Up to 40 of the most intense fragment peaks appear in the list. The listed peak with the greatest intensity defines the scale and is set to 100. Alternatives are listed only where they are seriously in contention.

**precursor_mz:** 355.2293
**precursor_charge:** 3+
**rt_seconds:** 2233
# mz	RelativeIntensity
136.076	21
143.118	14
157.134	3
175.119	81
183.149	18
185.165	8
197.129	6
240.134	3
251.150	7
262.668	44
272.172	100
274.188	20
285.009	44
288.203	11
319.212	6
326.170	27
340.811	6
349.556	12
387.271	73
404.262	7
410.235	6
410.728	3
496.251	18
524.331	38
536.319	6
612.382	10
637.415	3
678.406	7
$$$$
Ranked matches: {"QKGLIHLVR": 0.99}
Modifications: none
Formula: C48H86N16O11
Theoretical neutral mass: 1062.6662 Da
Error: -0.1 ppm
Matched intensity: 49%
Cleavages seen: 6 of 8
Neutral mass: 1062.666 Da
Identified fragments: {"y1+": 175.12, "b2-NH3+": 240.13, "internal-IH": 251.15, "y4++": 262.67, "y2+": 274.19, "y5++": 319.21, "p-NH3+++": 349.56, "y3+": 387.27, "y7++": 404.26, "y4+": 524.33, "y5+": 637.42}

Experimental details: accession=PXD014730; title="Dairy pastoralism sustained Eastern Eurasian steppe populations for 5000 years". The proteins had been digested by trypsin. Run on Q Exactive.